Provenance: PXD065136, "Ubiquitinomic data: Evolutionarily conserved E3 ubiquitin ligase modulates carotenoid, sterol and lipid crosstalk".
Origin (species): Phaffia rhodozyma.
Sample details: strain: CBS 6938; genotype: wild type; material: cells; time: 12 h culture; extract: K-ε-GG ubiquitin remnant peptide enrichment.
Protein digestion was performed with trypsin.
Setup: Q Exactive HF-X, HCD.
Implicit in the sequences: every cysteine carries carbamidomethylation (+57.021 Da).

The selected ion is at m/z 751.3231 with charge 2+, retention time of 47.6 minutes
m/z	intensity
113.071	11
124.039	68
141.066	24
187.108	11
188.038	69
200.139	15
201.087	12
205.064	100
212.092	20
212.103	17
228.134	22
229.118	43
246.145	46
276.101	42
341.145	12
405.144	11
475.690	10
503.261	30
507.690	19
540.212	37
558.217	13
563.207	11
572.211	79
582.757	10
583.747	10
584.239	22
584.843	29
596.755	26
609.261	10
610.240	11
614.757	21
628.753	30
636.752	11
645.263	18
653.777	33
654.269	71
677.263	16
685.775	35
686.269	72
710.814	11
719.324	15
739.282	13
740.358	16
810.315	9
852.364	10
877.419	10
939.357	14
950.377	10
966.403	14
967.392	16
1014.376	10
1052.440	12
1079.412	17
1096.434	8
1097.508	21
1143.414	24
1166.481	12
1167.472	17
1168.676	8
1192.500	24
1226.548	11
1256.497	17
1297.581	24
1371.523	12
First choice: GM[+15.9949]AEGYHHDELNL, 0.99
Modified residues: oxidation on M2
Calculated mass: 1500.6303 Da
Precursor mass error: +0.9 ppm
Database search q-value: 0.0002
Protein: ATP-dependent 6-phosphofructokinase (A0A0F7SET5)
Species: Phaffia rhodozyma
Precursor neutral mass: 1500.632 Da
Order not fixed by the main ion series: G1-M2, G5-Y6, H8-D9
Assignments:
b2-CH4SO: 141.066
b2: 205.064
b3-CH4SO: 212.103
y2-H2O: 228.134
y2-NH3: 229.118
y2: 246.145
b3: 276.101
b4-CH4SO: 341.145
b4: 405.144
b9++: 507.690
b10-H2O++: 563.207
b10++: 572.211
b11++: 628.753
b12-NH3++: 677.263
b12++: 685.775
prec-CH4SO++: 719.324
y6: 740.358
y7: 877.419
b9-CH4SO: 950.377
b9: 1014.376
b10-CH4SO: 1079.412
y9: 1097.508
b10: 1143.414
b11-CH4SO: 1192.500
y10: 1226.548
b11: 1256.497
y11: 1297.581